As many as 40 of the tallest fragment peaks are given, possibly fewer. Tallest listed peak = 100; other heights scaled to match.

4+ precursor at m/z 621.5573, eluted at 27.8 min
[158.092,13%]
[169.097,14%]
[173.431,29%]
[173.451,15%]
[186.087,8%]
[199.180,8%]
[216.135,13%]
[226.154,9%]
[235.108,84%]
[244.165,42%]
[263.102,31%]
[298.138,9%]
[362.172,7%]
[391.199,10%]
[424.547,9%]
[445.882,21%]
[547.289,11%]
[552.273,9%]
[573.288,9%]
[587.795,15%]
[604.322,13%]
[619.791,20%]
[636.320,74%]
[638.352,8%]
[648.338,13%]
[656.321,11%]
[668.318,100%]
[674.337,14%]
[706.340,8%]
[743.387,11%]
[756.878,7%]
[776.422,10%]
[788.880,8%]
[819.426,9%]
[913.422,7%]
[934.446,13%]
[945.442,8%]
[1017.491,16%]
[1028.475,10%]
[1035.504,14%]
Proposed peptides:
* DFVSKELDTLPAEM[+15.9949]DKTGVM[+15.9949]PK	99%
Modifications: oxidation on M14 and oxidation on M20 | Molecular formula: C107H175N25O38S2 | Calculated mass: 2482.1971 Da | Mass error: +1.2 ppm | Matched intensity: 74% | Bond coverage: 14 of 21 | Protein: Acyl-CoA dehydrogenase, short-chain specific (acdB, Q188I5) | Observed mass: 2482.200 Da | Stretches of unproven order: D1-F2, S4-K5, A12-D15, G18-V19, P21-K22
Ion assignments:
668.32 y12++
235.11 a2
636.32 y17+++
244.17 y2
263.10 b2
445.88 y12+++
619.79 y11++
1017.49 b9-H2O
587.80 y11-CH4SO++
1035.50 b9
169.10 int PA
216.14 int SK
934.45 b8
648.34 y6
547.29 y5
391.20 y3
776.42 y7
819.43 b7
226.15 y2-H2O
298.14 int PAE
706.34 b6
945.44 y17-NH3++
362.17 b3

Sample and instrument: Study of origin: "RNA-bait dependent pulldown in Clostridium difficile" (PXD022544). Organism of origin: Clostridioides difficile 630. Conditions of this sample: strain: 630; material: cell lysate; extract: RNA-bait pull-down eluate (streptavidin beads). Enzymatic digestion was performed using trypsin. Acquisition details: instrument Orbitrap Fusion, fragmentation HCD.